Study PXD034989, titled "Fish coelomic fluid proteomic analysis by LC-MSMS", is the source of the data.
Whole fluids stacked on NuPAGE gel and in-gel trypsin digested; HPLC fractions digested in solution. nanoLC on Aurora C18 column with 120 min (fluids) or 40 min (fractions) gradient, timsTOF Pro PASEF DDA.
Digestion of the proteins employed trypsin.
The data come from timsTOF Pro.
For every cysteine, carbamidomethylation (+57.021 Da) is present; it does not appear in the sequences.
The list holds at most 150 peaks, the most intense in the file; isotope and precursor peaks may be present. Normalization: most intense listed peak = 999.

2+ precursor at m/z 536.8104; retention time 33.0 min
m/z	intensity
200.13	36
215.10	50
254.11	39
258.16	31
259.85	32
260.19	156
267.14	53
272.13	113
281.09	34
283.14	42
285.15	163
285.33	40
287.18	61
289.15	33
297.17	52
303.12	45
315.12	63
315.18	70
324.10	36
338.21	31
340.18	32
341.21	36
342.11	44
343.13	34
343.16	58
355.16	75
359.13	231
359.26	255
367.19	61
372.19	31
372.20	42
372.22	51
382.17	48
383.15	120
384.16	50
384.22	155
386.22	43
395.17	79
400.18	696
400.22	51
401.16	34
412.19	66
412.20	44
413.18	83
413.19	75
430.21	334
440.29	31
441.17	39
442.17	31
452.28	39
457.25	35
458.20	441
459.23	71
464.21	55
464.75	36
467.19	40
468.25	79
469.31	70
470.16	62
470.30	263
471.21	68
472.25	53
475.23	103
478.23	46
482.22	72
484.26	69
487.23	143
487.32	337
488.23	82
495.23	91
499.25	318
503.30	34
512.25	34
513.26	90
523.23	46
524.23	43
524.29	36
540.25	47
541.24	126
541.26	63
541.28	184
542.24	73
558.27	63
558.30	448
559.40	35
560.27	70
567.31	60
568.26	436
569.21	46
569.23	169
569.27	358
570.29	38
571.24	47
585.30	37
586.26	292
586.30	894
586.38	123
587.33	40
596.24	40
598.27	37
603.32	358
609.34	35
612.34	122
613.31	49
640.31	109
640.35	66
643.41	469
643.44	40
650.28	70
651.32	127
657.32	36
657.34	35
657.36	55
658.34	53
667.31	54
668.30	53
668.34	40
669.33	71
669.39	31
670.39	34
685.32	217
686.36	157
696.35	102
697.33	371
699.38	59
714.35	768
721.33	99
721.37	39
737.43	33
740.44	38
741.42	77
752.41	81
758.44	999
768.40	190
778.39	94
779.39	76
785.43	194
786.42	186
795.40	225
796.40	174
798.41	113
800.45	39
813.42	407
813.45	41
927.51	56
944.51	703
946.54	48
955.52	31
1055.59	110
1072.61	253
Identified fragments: 260.19 y2 +LK, 359.26 y3 +V, 487.32 y4 +Q, 586.38 y5 +V, 643.41 y6 +G, 758.44 y7 +D, 944.51 y8 +W, 315.18 b2 +KW, 430.21 b3 +D, 487.23 b4 +G, 586.30 b5 +V, 714.35 b6 +Q, 813.42 b7 +V, 469.31 y4-H2O, 470.30 y4-NH3, 741.42 y7-NH3, 297.17 b2-H2O, 412.20 b3-H2O, 413.18 b3-NH3, 696.35 b6-H2O, 697.33 b6-NH3, 795.40 b7-H2O, 287.18 a2, 459.23 a4, 558.30 a5, 686.36 a6, 785.43 a7, 1072.61 prec, 285.15 internal GVQ, 341.21 internal QVL, 359.13 internal WDG, 384.22 internal GVQV, 400.18 internal DGVQ, 440.29 internal VQVL, 458.20 internal WDGV, 488.23 b4 isotope, 786.42 a7 isotope, 796.40 b7-H2O isotope
Proposed sequence: KWDGVQVLK (confidence 99%)
Elemental formula: C50H81N13O13
Monoisotopic mass: 1071.6077 Da
Error: -1.3 ppm
Intensity explained: 56%
Cleavages seen: 7 of 8
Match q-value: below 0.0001
Observed mass: 1071.606 Da
Residues whose order the peaks leave open: L8-K9